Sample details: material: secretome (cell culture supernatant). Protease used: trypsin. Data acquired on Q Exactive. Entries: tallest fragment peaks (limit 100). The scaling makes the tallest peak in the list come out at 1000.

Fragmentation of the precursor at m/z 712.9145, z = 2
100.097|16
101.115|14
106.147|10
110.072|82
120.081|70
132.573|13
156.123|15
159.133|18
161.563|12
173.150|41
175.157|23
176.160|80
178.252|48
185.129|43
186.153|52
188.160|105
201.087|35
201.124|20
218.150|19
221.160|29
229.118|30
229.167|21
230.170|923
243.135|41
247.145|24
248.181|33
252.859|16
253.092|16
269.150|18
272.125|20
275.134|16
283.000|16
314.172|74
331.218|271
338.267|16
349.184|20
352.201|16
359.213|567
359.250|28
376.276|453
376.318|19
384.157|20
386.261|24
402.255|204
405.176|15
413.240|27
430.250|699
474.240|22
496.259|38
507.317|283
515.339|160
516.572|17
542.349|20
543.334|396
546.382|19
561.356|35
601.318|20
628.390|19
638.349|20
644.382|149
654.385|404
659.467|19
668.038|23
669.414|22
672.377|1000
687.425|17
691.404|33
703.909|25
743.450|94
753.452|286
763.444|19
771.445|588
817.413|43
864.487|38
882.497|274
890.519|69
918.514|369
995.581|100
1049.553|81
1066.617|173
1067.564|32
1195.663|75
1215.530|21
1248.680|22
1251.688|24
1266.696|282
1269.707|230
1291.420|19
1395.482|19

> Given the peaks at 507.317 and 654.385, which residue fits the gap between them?
The difference is 147.068, which corresponds to phenylalanine (F), residue mass 147.068.

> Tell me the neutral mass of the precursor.
1423.814 Da, i.e. (m/z − 1.00728) × 2.

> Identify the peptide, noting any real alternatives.
[TMT6plex]-EAIEVFMK[TMT6plex] (99%)

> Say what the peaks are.
376.276 is y1, 507.317 is y2, 654.385 is y3, 753.452 is y4, 882.497 is y5, 995.581 is y6, 1066.617 is y7, 359.213 is b1, 430.250 is b2, 543.334 is b3, 672.377 is b4, 771.445 is b5, 918.514 is b6, 1049.553 is b7, 359.250 is y1-NH3, 864.487 is y5-H2O, 331.218 is a1, 402.255 is a2, 515.339 is a3, 644.382 is a4, 743.450 is a5, 890.519 is a6, 703.909 is precursor-H2O++, 185.129 is int(AI), 201.124 is int(EV-CO), 229.118 is int(EV), 243.135 is int(IE), 247.145 is int(VF), 314.172 is int(AIE), 413.240 is int(AIEV), 120.081 is imm(F), 230.170 is intact tag

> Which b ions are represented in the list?
b1, b2, b3, b4, b5, b6 and b7.

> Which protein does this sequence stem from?
Guanylate-binding protein 2 (GBP2, P32456), residues 361 to 368 (other genes whose proteins hold it: 1).

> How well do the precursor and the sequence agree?
Theoretical m/z 712.9148; mass error -0.4 ppm.